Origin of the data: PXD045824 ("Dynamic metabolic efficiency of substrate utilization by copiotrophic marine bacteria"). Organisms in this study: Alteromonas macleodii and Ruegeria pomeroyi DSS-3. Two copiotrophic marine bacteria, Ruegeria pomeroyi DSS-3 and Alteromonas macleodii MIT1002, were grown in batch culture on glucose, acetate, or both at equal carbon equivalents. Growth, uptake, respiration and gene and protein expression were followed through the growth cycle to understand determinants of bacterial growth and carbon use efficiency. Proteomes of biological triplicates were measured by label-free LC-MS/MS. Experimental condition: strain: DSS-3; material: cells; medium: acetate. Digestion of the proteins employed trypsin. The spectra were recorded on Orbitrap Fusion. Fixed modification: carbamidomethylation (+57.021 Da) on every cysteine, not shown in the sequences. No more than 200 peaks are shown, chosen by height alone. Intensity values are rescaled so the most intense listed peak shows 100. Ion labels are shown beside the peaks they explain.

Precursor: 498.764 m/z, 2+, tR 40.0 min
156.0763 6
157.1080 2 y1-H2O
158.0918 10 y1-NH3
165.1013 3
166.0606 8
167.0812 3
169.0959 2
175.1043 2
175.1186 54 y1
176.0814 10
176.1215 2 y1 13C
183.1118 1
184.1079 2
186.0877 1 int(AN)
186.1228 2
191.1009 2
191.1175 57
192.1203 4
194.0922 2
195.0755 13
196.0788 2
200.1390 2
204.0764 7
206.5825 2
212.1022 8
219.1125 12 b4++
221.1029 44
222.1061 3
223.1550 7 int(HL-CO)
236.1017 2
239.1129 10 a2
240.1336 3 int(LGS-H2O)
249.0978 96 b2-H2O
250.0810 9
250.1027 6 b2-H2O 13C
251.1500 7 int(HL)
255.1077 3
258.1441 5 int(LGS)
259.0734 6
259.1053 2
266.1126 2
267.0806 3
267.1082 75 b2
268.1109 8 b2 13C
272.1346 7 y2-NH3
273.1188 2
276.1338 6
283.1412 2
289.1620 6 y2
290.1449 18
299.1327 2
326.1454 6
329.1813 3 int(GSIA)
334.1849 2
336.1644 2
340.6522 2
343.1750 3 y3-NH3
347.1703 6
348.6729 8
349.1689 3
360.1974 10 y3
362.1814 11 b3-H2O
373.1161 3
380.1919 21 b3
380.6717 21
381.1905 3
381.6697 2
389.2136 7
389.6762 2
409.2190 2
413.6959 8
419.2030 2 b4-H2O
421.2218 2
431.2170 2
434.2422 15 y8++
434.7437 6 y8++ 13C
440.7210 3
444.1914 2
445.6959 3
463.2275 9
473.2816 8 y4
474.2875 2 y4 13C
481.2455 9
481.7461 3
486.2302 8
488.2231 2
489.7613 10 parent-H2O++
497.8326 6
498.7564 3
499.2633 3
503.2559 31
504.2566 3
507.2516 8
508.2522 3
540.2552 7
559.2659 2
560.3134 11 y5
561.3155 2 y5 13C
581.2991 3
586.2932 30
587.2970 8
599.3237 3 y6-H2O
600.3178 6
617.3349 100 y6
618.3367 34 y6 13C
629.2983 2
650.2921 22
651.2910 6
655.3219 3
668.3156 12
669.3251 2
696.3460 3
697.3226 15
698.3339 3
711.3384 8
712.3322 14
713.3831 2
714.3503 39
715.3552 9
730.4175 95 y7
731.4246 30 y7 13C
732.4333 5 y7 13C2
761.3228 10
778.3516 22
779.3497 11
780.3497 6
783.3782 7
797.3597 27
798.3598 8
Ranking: {"EHLGSIANR": "secure, 99%"}
Mods: none; Chemical formula: C41H69N15O14; Intensity explained: 49%; Bonds covered: 8 of 8; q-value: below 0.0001; From protein: Uncharacterized protein (SPO1046, Q5LUK8); Location: 120-128; Taxon: Ruegeria pomeroyi; Neutral mass: 995.513 Da
Probably co-isolated: AFQM(ox)NVDR/2 at m/z 498.73, with 290.14 = y2, 347.17 = b3, 389.21 = y3, 503.26 = y4, 650.29 = y5, 778.35 = y6